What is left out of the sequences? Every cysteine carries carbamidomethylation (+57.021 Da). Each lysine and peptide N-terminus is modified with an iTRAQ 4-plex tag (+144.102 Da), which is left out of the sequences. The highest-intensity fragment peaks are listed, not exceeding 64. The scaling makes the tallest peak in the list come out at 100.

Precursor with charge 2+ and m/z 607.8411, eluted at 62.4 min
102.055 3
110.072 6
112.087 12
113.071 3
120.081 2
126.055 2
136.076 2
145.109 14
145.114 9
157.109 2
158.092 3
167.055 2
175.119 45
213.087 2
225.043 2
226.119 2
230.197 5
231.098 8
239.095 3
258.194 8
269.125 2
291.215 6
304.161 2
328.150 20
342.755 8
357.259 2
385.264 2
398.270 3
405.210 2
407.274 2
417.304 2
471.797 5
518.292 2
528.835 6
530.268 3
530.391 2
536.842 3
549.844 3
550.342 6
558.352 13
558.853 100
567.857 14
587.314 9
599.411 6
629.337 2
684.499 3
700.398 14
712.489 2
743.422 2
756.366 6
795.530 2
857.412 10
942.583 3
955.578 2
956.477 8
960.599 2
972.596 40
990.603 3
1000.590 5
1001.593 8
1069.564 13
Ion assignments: y1+ at 175.119, y2+ at 304.161, y3+ at 405.210, y4+ at 518.292, b1+ at 417.304, b2+ at 530.391, y1-H2O+ at 157.109, y1-NH3+ at 158.092, y5-H3PO4+ at 587.314, y6-H3PO4+ at 700.398, b3-H3PO4+ at 599.411, b4-H3PO4+ at 712.489, b5-H3PO4++ at 407.274, b6-H3PO4+ at 942.583, b6-H3PO4++ at 471.797, p-H3PO4++ at 558.853, internal TE-H2O at 213.087, internal TE at 231.098, Imm-E at 102.055, Imm-R-NH3 at 112.087, intact tag at 145.109
Peptide matches:
1. KIS(ph)ITER: fairly confident, 90%
2. KLS(ph)LTER: doubtful, 5%
Intensity explained: 50%
Cleavages seen: 6 of 6
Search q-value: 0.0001
Measured neutral mass: 1213.668 Da
Order not shown by the fragments: none

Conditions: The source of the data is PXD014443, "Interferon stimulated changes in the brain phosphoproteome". In terms of species, the sample is from Mus musculus. The study asks how type I interferon (IFN-α) changes protein phosphorylation in the brain. Primary mouse microglia and astrocytes were treated with IFN-α for 0, 5, 15 and 30 min, and cerebella of transgenic GIFN39 mice with brain-targeted IFN-α production were compared with wild-type mice. Conditions were multiplexed with isobaric labels, and peptides were split into phospho-enriched and non-phosphorylated populations with HILIC fractionation. The sample: material: primary astrocytes; extract: singly phosphorylated peptides; fraction: 2. Digestion: trypsin. Acquisition instrument: Q Exactive.